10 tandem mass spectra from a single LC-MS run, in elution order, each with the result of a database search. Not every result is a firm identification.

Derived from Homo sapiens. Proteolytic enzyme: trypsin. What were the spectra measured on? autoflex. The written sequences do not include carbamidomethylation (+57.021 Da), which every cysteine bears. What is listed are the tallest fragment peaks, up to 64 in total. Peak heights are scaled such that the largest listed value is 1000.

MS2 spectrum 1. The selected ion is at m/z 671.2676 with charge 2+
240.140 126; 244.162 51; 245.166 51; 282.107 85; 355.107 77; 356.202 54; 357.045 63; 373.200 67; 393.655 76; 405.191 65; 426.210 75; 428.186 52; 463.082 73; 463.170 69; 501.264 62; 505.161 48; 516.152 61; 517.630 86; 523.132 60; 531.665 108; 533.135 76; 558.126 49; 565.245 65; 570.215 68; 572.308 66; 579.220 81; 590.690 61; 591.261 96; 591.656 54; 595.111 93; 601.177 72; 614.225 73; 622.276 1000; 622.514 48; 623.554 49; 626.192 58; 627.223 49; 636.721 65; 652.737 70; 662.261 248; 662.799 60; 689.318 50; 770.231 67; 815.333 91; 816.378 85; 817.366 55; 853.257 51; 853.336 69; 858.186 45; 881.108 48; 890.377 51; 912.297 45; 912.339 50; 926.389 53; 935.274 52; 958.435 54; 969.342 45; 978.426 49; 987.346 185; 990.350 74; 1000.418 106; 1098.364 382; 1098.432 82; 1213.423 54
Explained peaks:
- 244.162: y2 +PK
- 373.200: y3 +E
- 501.264: y5 +AG
- 572.308: y6 +A
- 816.378: y8 +ED
- 770.231: b6
- 912.297: b8 +AA
- 969.342: b9 +G
- 1098.364: b10 +E
- 1000.418: y10-H3PO4
- 428.186: b4-H3PO4
- 622.276: precursor-H3PO4++
- 662.261: precursor-H2O++
Candidate: RSS[Phospho]DEDAAGEPK
Estimated confidence: 65%
Lower-ranked matches: RS[Phospho]SDEDAAGEPK (35%)
Too few site-determining ions to place the modification firmly.

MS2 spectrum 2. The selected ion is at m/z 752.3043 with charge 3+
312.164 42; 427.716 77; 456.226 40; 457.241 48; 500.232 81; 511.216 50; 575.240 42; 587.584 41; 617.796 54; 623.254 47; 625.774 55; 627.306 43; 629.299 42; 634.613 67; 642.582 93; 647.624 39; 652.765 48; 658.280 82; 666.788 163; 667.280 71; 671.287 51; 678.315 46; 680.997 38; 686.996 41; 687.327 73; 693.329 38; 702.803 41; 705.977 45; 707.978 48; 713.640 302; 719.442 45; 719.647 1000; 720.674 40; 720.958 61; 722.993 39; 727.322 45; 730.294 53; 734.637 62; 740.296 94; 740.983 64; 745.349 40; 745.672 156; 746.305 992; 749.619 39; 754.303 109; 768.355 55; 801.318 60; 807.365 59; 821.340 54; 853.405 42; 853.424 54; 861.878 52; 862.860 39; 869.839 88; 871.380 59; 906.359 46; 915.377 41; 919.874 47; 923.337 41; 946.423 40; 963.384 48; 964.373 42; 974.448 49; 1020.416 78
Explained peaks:
- 456.226: y4
- 853.424: y8
- 666.788: y12++
- 919.874: y16++
- 963.384: y17++ +S
- 923.337: b8
- 1020.416: b9 +P
- 617.796: y12-H3PO4++
- 658.280: y12-NH3++
- 500.232: b5-H2O
- 652.765: b12-H3PO4++
- 719.647: precursor-H3PO4+++
- 746.305: precursor-H2O+++
Candidate: ESLSTHTS[Phospho]PSQS[Phospho]PNSVHGSR
Estimated confidence: 35%
Lower-ranked matches: ESLS[Phospho]THTSPSQS[Phospho]PNSVHGSR (25%); ESLST[Phospho]HTSPSQS[Phospho]PNSVHGSR (10%); ESLSTHT[Phospho]SPSQS[Phospho]PNSVHGSR (5%)
Too few site-determining ions to place the modification firmly.

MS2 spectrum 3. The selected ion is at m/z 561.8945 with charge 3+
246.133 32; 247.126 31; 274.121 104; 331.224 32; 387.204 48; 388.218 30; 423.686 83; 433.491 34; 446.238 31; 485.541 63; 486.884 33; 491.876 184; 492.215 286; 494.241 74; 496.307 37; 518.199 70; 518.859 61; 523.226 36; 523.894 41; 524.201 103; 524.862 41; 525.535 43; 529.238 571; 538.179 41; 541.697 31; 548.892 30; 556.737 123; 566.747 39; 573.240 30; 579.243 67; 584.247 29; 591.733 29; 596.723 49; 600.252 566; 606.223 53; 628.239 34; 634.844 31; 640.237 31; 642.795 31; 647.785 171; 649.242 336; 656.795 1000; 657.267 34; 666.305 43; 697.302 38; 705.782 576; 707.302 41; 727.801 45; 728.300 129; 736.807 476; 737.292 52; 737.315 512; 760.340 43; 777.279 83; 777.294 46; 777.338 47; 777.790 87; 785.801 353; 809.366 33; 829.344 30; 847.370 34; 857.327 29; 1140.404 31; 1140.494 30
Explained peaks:
- 777.338: y6
- 649.242: y10++
- 705.782: y11++ +L
- 785.801: y12++ +C
- 524.201: y12+++
- 274.121: b2 +LC
- 387.204: b3 +L
- 423.686: y7-H3PO4++
- 492.215: y8-H3PO4++
- 556.737: y9-H3PO4++
- 596.723: y9-H2O++
- 600.252: y10-H3PO4++
- 640.237: y10-H2O++
- 656.795: y11-H3PO4++
- 736.807: y12-H3PO4++
- 529.238: precursor-H3PO4+++
- 737.315: y12-H3PO4++ M+1
Candidate: LCLSEHS[Phospho]SEDDRR
Estimated confidence: 75%
Lower-ranked matches: LCLSEHSS[Phospho]EDDRR (20%)
Too few site-determining ions to place the modification firmly.

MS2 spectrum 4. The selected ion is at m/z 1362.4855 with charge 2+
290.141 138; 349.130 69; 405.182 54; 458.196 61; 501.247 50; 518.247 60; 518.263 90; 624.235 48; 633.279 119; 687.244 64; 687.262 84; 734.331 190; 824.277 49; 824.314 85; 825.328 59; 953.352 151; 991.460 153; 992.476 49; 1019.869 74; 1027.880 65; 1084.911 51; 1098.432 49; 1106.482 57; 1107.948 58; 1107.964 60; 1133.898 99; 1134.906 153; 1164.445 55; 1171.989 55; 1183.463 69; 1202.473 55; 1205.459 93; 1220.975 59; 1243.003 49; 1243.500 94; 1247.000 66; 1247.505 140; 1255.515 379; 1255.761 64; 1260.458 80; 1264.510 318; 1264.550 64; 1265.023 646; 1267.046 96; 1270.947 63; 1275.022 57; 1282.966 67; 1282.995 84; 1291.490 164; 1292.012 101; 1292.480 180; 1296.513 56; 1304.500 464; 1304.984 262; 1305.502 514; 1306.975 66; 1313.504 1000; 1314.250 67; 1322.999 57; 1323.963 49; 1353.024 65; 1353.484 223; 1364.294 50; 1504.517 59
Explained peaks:
- 290.141: y2 +DR
- 518.263: y4 +ID
- 633.279: y5 +D
- 734.331: y6 +T
- 991.460: y8 +KE
- 1106.482: y9 +D
- 1133.898: y19++
- 458.196: b5
- 687.262: b8 +GGD
- 824.314: b9 +H
- 953.352: b10 +E
- 1183.463: b12 +TE
- 1027.880: y17-H3PO4++
- 1084.911: y19-H3PO4++
- 1260.458: y22-H2O++
- 1313.504: precursor-H3PO4++
- 1353.484: precursor-H2O++
Candidate: EGEAAGGDHETES[Phospho]TS[Phospho]DKETDIDDR
Estimated confidence: 45%
Lower-ranked matches: EGEAAGGDHETEST[Phospho]S[Phospho]DKETDIDDR (20%); EGEAAGGDHETES[Phospho]T[Phospho]SDKETDIDDR (15%); EGEAAGGDHET[Phospho]ESTS[Phospho]DKETDIDDR (10%)
Too few site-determining ions to place the modification firmly.

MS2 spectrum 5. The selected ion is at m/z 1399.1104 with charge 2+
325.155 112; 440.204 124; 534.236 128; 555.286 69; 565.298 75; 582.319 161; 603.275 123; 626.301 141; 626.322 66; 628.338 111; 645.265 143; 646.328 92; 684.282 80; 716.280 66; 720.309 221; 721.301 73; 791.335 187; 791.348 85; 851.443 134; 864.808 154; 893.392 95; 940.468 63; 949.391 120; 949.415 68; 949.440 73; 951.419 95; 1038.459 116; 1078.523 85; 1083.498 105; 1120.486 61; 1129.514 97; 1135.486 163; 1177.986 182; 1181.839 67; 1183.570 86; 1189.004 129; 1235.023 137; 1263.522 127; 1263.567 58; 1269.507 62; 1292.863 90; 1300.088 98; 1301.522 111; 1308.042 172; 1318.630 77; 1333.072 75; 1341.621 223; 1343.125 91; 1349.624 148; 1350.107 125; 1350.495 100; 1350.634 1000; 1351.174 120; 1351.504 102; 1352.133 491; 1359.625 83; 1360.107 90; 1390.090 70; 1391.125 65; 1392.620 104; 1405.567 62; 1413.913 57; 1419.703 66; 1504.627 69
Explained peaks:
- 534.236: y4
- 720.309: y6 +GE
- 791.348: y7 +A
- 949.415: y9 +GT
- 1263.522: y12 +EGQ
- 1177.986: y22++
- 949.440: b8
- 645.265: y5-H2O
- 626.322: b6-H3PO4
- 1083.498: b22-H3PO4++
Candidate: LTVENS[Phospho]PKQEAGISEGQGTAGEEEEK
Estimated confidence: 55%
Lower-ranked matches: LTVENSPKQEAGIS[Phospho]EGQGTAGEEEEK (20%); LT[Phospho]VENSPKQEAGISEGQGTAGEEEEK (10%)
Too few site-determining ions to place the modification firmly.

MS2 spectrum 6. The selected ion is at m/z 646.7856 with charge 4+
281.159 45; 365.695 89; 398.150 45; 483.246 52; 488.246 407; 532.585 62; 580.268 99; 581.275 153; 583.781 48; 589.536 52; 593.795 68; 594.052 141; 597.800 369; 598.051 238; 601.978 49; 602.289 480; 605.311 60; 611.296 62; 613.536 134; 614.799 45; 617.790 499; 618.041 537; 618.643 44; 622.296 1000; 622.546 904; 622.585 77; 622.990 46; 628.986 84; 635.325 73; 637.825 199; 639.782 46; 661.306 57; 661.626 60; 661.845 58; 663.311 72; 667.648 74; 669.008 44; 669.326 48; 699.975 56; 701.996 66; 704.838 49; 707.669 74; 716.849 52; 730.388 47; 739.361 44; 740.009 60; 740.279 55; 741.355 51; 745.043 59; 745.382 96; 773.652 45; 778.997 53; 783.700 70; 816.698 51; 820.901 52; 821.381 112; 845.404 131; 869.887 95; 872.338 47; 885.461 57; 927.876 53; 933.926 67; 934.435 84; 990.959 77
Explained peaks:
- 488.246: y4
- 602.289: y5 +N
- 730.388: y6 +K
- 365.695: y6++
- 845.404: y7 +D
- 663.311: y11++
- 580.268: b5
- 927.876: b15++
- 661.626: b16+++ +K
- 581.275: b10-H3PO4++
- 637.825: b11-H3PO4++
- 821.381: b14-H3PO4++
- 622.296: precursor-H3PO4++++
- 622.546: precursor-H3PO4++++ M+1
Candidate: HLDVDLDRQS[Phospho]LS[Phospho]SIDKNPSER
Estimated confidence: 45%
Lower-ranked matches: HLDVDLDRQS[Phospho]LSS[Phospho]IDKNPSER (45%)
Too few site-determining ions to place the modification firmly.

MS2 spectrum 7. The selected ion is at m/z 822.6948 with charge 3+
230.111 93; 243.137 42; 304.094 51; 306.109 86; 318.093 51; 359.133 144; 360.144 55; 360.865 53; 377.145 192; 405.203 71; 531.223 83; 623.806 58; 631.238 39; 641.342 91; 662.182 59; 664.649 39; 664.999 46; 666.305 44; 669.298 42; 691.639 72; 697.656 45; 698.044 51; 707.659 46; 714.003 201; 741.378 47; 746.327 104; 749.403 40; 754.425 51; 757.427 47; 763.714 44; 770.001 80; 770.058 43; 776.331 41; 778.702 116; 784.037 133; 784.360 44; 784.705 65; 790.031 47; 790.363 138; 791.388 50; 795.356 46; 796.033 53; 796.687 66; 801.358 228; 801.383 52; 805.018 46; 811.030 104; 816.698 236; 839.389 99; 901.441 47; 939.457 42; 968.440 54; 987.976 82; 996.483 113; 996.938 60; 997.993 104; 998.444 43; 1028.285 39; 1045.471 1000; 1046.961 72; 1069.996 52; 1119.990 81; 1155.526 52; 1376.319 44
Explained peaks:
- 405.203: y3 +TER
- 641.342: y5 +HV
- 754.425: y6 +L
- 839.389: y14++
- 968.440: y16++ +EE
- 996.938: y17++ +G
- 1045.471: y18++ +P
- 746.327: y19+++ +M[Oxidation]
- 770.001: y20+++ +A
- 230.111: b3 +GTA
- 377.145: b4 +M[Oxidation]
- 531.223: b6 +PG
- 996.483: y18-H3PO4++
- 1069.996: y19-H3PO4++
- 359.133: b4-H2O
- 790.031: precursor-H3PO4+++
- 801.358: precursor-CH4SO+++
- 816.698: precursor-H2O+++
Candidate: GTAM[Oxidation]PGEEVLESS[Phospho]QEALHVTER
Estimated confidence: 45%
Lower-ranked matches: GTAM[Oxidation]PGEEVLES[Phospho]SQEALHVTER (40%)
Too few site-determining ions to place the modification firmly.

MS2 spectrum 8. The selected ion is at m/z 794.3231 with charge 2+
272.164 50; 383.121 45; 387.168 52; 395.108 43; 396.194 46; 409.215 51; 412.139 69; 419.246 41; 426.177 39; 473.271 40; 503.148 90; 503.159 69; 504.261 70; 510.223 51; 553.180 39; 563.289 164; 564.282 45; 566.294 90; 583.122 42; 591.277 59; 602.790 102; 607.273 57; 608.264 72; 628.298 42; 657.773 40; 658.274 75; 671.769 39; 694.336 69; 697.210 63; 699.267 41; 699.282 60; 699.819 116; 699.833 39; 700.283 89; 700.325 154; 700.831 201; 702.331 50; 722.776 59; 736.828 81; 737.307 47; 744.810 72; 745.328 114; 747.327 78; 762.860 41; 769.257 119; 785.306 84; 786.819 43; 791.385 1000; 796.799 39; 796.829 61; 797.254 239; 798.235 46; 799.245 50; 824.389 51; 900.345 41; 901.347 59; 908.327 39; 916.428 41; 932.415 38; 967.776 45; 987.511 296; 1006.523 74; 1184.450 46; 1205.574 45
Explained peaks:
- 419.246: y3 +FPR
- 563.289: y5 +GS
- 694.336: y6 +M
- 791.385: y7 +P
- 396.194: y7++
- 987.511: y9 +PV
- 657.773: y11++ +CS[Phospho]
- 797.254: b7
- 503.159: b5-H3PO4
- 583.122: b5-H2O
- 699.282: b7-H3PO4
- 769.257: a7
- 745.328: precursor-H3PO4++
- 785.306: precursor-H2O++
Candidate: SGECS[Phospho]PVPMGSFPR
Estimated confidence: 90%
Mods: phosphorylation on S5
Monoisotopic mass: 1586.6259 Da

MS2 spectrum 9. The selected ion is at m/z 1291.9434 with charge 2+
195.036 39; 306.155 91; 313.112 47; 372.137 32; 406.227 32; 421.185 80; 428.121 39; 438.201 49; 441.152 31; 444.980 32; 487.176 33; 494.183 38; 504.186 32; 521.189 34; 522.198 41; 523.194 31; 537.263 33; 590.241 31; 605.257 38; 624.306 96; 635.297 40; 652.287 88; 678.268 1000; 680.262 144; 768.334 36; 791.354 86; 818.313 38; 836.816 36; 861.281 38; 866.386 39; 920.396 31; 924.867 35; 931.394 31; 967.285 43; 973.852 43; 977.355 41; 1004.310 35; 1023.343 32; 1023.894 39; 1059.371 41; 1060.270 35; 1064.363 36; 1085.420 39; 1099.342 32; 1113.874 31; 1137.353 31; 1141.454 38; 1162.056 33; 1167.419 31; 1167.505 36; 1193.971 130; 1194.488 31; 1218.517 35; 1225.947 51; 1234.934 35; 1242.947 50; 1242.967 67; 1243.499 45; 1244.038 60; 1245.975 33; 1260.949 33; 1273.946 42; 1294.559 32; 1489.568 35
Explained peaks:
- 306.155: y2 +MR
- 421.185: y3 +D
- 678.268: y5 +PC
- 791.354: y6 +L
- 920.396: y7 +E
- 652.287: b6
- 973.852: y17-H3PO4++
- 521.189: b5-H2O
- 1242.947: precursor-H3PO4++
Candidate: SNSSYLGS[Phospho]DEM[Oxidation]GS[Phospho]GDELPCDMR
Estimated confidence: 70%
Lower-ranked matches: S[Phospho]NSSYLGSDEM[Oxidation]GS[Phospho]GDELPCDMR (10%)
Too few site-determining ions to place the modification firmly.

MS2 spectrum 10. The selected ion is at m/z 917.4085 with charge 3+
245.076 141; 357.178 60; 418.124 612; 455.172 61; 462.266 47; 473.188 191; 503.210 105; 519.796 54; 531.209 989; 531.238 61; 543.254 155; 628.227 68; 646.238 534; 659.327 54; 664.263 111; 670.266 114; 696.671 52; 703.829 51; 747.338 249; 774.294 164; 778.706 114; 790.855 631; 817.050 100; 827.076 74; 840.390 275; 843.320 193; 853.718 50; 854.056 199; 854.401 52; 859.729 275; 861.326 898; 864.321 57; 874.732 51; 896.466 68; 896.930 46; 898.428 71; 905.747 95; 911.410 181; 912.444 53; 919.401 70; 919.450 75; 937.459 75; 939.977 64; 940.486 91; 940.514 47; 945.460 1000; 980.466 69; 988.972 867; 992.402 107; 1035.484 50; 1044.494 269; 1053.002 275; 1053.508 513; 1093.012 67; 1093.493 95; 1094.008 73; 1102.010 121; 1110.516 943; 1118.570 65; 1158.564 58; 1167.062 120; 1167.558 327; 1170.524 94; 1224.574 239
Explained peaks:
- 462.266: y4
- 703.829: y12++
- 747.338: y13++ +S
- 790.855: y14++ +S
- 840.390: y15++ +V
- 896.930: y16++ +L
- 945.460: y17++ +P
- 988.972: y18++ +S
- 1053.002: y19++ +Q
- 1110.516: y20++ +D
- 1167.062: y21++ +L
- 1224.574: y22++ +D
- 859.729: y23+++ +E
- 418.124: b3 +[Acetyl]-MED
- 531.209: b4 +L
- 646.238: b5 +D
- 774.294: b6 +Q
- 861.326: b7 +S
- 1170.524: b10 +PLV
- 896.466: y17-H3PO4++
- 939.977: y18-H3PO4++
- 980.466: y18-NH3++
- 1044.494: y19-NH3++
- 1102.010: y20-NH3++
- 628.227: b5-H2O
- 843.320: b7-H2O
- 911.410: precursor-H2O+++
- 245.076: internal-ED
- 357.178: internal-LDQ
- 473.188: internal-EDLD
- 940.486: y18-H3PO4++ M+1
- 1053.508: y19++ M+1
- 1167.558: y21++ M+1
Candidate: [Acetyl]-MEDLDQSPLVSSSDS[Phospho]PPRPQPAFK
Estimated confidence: 85%
Lower-ranked matches: [Acetyl]-MEDLDQSPLVSSS[Phospho]DSPPRPQPAFK (10%)
Too few site-determining ions to place the modification firmly.
Mods: acetylation on the N-terminus and phosphorylation on S15
Monoisotopic mass: 2749.2306 Da